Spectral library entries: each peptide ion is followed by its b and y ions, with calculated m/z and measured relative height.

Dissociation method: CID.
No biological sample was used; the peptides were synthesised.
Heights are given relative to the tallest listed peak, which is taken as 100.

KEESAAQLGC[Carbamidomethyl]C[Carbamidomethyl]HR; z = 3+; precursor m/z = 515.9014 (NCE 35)
156.593 <1>[y2 2+] 175.119 <4>[y1] 194.097 <1>[b3 2+] 236.608 <1>[y3 2+] 237.613 <1>[b4 2+]
258.145 <2>[b2] 273.132 <1>[b5 2+] 308.650 <4>[b6 2+] 312.178 <5>[y2] 316.623 <6>[y4 2+]
345.134 <16>[y5 2+] 372.680 <4>[b7 2+] 387.187 <2>[b3] 401.676 <20>[y6 2+] 429.222 <4>[b8 2+]
457.733 <5>[b9 2+] 465.705 <4>[y7 2+] 472.209 <12>[y3] 474.219 <3>[b4] 501.224 <9>[y8 2+]
536.742 <2>[y9 2+] 537.748 <2>[b10 2+] 545.257 <10>[b5] 580.258 <15>[y10 2+] 616.294 <19>[b6]
632.239 <21>[y4] 644.780 <38>[y11 2+] 686.293 <6>[b12 2+] 689.261 <74>[y5] 709.301 <100>[y12 2+]
744.352 <30>[b7] 802.345 <25>[y6] 857.436 <4>[b8] 914.458 <2>[b9] 930.403 <3>[y7]
1001.440 <1>[y8] 1072.478 <1>[y9] 1074.488 <1>[b10] 1159.510 <1>[y10] 1234.519 <1>[b11]

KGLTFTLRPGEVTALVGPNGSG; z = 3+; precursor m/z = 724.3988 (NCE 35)
220.093 <1>[y3] 274.166 <1>[b5 2+] 299.208 <1>[b3] 334.136 <1>[y4] 381.231 <1>[b7 2+]
400.255 <1>[b4] 431.188 <2>[y5] 459.282 <1>[b8 2+] 488.210 <22>[y6] 536.319 <1>[b10 2+]
547.324 <1>[b5] 587.278 <5>[y7] 600.840 <1>[b11 2+] 648.372 <1>[b6] 650.375 <7>[b12 2+]
700.362 <13>[y8] 736.417 <5>[b14 2+] 761.456 <1>[b7] 762.412 <1>[y16 2+] 771.400 <1>[y9]
792.959 <20>[b15 2+] 842.493 <100>[b16 2+] 871.004 <19>[b17 2+] 872.447 <5>[y10] 886.471 <1>[y18 2+]
917.557 <1>[b8] 919.530 <1>[b18 2+] 936.994 <1>[y19 2+] 971.516 <1>[y11] 976.552 <7>[b19 2+]
993.536 <1>[y20 2+] 1005.063 <4>[b20 2+] 1014.609 <1>[b9] 1022.047 <2>[y21 2+] 1048.579 <1>[b21 2+]
1071.631 <1>[b10] 1100.558 <1>[y12] 1157.580 <1>[y13] 1200.674 <1>[b11] 1254.632 <1>[y14]
1299.742 <1>[b12]

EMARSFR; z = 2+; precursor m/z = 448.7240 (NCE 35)
175.119 <21>[y1] 261.090 <6>[b2] 283.164 <5>[y4 2+] 318.682 <6>[y5 2+] 322.187 <10>[y2]
332.127 <1>[b3] 384.203 <100>[y6 2+] 409.219 <34>[y3] 488.229 <10>[b4] 565.320 <5>[y4]
575.261 <3>[b5] 636.358 <7>[y5] 722.329 <19>[b6] 767.398 <4>[y6]

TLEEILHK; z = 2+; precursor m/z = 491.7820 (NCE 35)
147.113 <2>[y1] 215.139 <22>[b2] 255.674 <1>[y4 2+] 284.172 <6>[y2] 320.195 <1>[y5 2+]
344.182 <5>[b3] 397.256 <9>[y3] 418.729 <1>[b7 2+] 441.258 <15>[y7 2+] 473.224 <14>[b4]
510.340 <8>[y4] 586.308 <4>[b5] 639.382 <21>[y5] 699.392 <3>[b6] 768.425 <100>[y6]
836.451 <11>[b7] 881.509 <2>[y7]